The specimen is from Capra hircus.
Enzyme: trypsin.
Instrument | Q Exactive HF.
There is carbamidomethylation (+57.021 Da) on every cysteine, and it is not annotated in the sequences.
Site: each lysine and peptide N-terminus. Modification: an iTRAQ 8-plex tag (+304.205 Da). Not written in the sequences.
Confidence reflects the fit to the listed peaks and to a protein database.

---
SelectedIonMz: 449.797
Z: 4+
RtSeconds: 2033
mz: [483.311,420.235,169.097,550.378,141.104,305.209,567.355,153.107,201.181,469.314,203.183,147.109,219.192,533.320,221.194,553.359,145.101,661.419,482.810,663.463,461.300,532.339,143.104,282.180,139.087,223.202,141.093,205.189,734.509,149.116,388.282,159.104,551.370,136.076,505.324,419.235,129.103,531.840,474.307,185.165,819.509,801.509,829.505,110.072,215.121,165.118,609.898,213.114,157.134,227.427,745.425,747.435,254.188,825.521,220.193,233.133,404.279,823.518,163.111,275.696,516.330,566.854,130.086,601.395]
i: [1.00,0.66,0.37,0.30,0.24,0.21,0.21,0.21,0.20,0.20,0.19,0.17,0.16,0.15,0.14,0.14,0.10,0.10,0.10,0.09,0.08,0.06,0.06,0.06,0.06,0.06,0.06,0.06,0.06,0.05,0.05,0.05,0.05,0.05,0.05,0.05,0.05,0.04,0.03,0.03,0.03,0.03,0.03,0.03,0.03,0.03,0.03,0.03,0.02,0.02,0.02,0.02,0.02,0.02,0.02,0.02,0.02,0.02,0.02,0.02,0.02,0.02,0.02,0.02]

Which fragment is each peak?
y2 (550.378); y2^2+ (275.696); y3 (663.463); y4 (734.509); b1 (420.235); b2 (533.320); b3^2+ (483.311); b4^2+ (531.840); b5^2+ (567.355); b3-18^2+ (474.307); a2 (505.324); internal PAI (282.180); internal KPA (601.395); cleaved tag (305.209)

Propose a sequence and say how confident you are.
DLKPAIVK
Assignment confidence: 99%

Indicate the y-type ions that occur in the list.
y2, y3 and y4.

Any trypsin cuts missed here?
Missed cleavages: none.